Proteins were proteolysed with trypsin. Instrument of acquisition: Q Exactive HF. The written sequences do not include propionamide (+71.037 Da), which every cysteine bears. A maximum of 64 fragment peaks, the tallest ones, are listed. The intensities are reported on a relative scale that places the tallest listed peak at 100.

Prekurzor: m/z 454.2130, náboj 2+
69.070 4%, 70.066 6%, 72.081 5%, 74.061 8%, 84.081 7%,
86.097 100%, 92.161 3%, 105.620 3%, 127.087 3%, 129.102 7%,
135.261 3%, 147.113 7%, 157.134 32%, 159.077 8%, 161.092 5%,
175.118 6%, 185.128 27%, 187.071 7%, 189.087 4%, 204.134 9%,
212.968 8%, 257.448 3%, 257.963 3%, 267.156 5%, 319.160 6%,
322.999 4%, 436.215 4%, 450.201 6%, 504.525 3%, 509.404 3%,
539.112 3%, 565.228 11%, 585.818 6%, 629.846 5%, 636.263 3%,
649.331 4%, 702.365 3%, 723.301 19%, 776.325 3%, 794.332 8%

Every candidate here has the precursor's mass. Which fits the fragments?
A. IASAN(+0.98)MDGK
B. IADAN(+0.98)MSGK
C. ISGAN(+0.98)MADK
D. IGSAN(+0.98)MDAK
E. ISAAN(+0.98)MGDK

Option A, IASAN(+0.98)MDGK.

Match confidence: 99%
Ions assigned: 147.11 y1 | 204.13 y2 | 319.16 y3 | 450.20 y4 | 565.23 y5 | 636.26 y6 | 723.30 y7 | 794.33 y8 | 185.13 b2 | 129.10 y1-H2O | 776.33 y8-H2O | 157.13 a2 | 159.08 int AS | 187.07 int AN(+0.98) | 84.08 K-NH3 immonium | 86.10 L/I immonium